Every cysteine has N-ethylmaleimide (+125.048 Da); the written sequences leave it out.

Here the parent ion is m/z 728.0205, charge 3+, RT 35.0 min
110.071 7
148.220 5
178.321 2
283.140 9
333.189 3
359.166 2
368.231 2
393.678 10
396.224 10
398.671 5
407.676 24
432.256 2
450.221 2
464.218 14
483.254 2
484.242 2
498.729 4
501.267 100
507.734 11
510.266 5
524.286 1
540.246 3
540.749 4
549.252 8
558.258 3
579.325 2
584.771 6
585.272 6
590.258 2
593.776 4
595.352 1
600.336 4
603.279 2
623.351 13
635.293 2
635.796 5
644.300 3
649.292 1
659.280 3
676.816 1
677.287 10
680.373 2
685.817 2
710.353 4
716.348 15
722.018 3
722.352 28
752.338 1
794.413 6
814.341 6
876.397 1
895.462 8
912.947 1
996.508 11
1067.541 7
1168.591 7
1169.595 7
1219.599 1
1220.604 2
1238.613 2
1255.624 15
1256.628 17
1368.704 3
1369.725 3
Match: RSDSGSSHLSTATTNTFVSAR (99%)
Elemental formula: C88H144N30O35 | Intensity explained: 55% | Precursor neutral mass: 2181.040 Da | Order taken from the database: R1-D3, S4-S6, S19-R21
Peak labels:
110.071 7 H immonium
148.220 5 ?
178.321 2 ?
283.140 9 ?
333.189 3 y3
359.166 2 b3
368.231 2 ?
393.678 10 ?
396.224 10 ?
398.671 5 b8-H2O++
407.676 24 b8++
432.256 2 y4
450.221 2 ?
464.218 14 b9++
483.254 2 ?
484.242 2 ?
498.729 4 b10-H2O++
501.267 100 ?
507.734 11 b10++
510.266 5 ?
524.286 1 ?
540.246 3 ?
540.749 4 ?
549.252 8 b11-H2O++
558.258 3 b11++
579.325 2 y5
584.771 6 b12-H2O++
585.272 6 b12-NH3++
590.258 2 b6
593.776 4 b12++
595.352 1 ?
600.336 4 ?
603.279 2 ?
623.351 13 ?
635.293 2 b13-H2O++
635.796 5 b13-NH3++
644.300 3 b13++
649.292 1 a7
659.280 3 b7-H2O
676.816 1 ?
677.287 10 b7
680.373 2 y6
685.817 2 b14-H2O++
710.353 4 ?
716.348 15 ?
722.018 3 prec-H2O+++
722.352 28 prec-NH3+++
752.338 1 ?
794.413 6 y7
814.341 6 b8
876.397 1 ?
895.462 8 y8
912.947 1 ?
996.508 11 y9
1067.541 7 y10
1168.591 7 y11
1169.595 7 y11 13C
1219.599 1 ?
1220.604 2 ?
1238.613 2 y12-NH3
1255.624 15 y12
1256.628 17 y12 13C
1368.704 3 y13
1369.725 3 ?

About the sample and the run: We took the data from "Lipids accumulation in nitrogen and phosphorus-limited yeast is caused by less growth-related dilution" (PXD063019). The study covers Yarrowia lipolytica and Rhodotorula toruloides. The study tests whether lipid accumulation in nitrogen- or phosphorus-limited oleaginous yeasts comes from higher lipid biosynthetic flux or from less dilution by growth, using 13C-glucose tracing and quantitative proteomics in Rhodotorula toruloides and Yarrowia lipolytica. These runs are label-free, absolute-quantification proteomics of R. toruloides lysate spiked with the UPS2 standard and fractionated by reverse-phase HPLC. Recorded for this sample: strain: IFO0880; material: cells; method: label-free data-dependent acquisition, Orbitrap Fusion Lumos. Protein digestion was performed with trypsin. Fragmentation technique: HCD.